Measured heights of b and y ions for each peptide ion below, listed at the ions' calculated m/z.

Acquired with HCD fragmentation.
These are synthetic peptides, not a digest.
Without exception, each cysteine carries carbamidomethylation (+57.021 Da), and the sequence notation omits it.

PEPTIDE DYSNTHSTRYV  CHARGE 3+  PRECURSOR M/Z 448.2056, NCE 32
(118.086 15) <y1>
(279.098 4) <b2>
(281.150 10) <y2>
(381.698 46) <y6++>
(432.222 25) <y7++>
(437.251 4) <y3>
(489.244 20) <y8++>
(532.760 84) <y9++>
(538.298 21) <y4>
(625.330 100) <y5>
(762.389 51) <y6>
(863.437 22) <y7>

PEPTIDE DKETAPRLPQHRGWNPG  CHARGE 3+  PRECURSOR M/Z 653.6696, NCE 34
(173.092 41) <y2>
(187.090 1) <b3++>
(244.129 18) <b2>
(287.135 4) <y3>
(373.172 14) <b3>
(399.709 1) <b7++>
(474.219 2) <b4>
(545.257 3) <b5>
(659.350 3) <y11++>
(686.337 3) <y6>
(707.876 37) <y12++>
(715.387 3) <b12++>
(743.395 26) <y13++>
(743.897 20) <b13++>
(793.919 96) <y14++>
(836.937 8) <b14++>
(858.440 100) <y15++>
(893.958 21) <b15++>
(1048.507 8) <y9>
(1161.591 3) <y10>

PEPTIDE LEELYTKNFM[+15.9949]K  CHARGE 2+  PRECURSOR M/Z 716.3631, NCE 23
(147.113 13) <y1>
(243.134 50) <b2>
(294.148 11) <y2>
(372.177 59) <b3>
(441.217 7) <y3>
(474.236 2) <y7++>
(485.261 27) <b4>
(530.778 19) <y8++>
(555.260 20) <y4>
(595.300 100) <y9++>
(643.310 6) <b10++>
(648.324 16) <b5>
(659.821 28) <y10++>
(683.354 19) <y5>
(749.372 9) <b6>
(784.402 47) <y6>
(877.467 7) <b7>
(947.466 63) <y7>
(991.509 5) <b8>
(1060.550 19) <y8>
(1138.578 9) <b9>
(1189.592 22) <y9>
(1285.613 11) <b10>

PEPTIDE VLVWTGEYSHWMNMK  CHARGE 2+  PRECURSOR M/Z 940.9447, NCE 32
(147.113 8) <y1>
(213.160 100) <b2>
(278.153 7) <y2>
(312.228 25) <b3>
(392.196 13) <y3>
(498.307 9) <b4>
(523.237 14) <y4>
(548.739 1) <y8++>
(599.355 4) <b5>
(613.260 1) <y9++>
(641.771 7) <y10++>
(692.295 14) <y11++>
(709.316 24) <y5>
(785.334 11) <y12++>
(834.869 6) <y13++>
(846.375 15) <y6>
(933.407 14) <y7>
(1096.470 14) <y8>
(1172.573 2) <b10>
(1225.513 5) <y9>
(1282.534 36) <y10>
(1358.653 1) <b11>
(1383.582 36) <y11>
(1569.661 21) <y12>
(1603.736 2) <b13>
(1668.730 5) <y13>

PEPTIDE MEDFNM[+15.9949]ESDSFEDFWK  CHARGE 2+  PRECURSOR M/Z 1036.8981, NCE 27
(147.113 25) <y1>
(261.090 21) <b2>
(333.192 62) <y2>
(376.117 100) <b3>
(480.261 18) <y3>
(523.186 16) <b4>
(595.287 41) <y4>
(637.229 13) <b5>
(724.330 26) <y5>
(871.398 23) <y6>
(958.430 22) <y7>
(1073.457 43) <y8>
(1160.490 97) <y9>
(1289.532 86) <y10>
(1436.568 44) <y11>
(1550.610 54) <y12>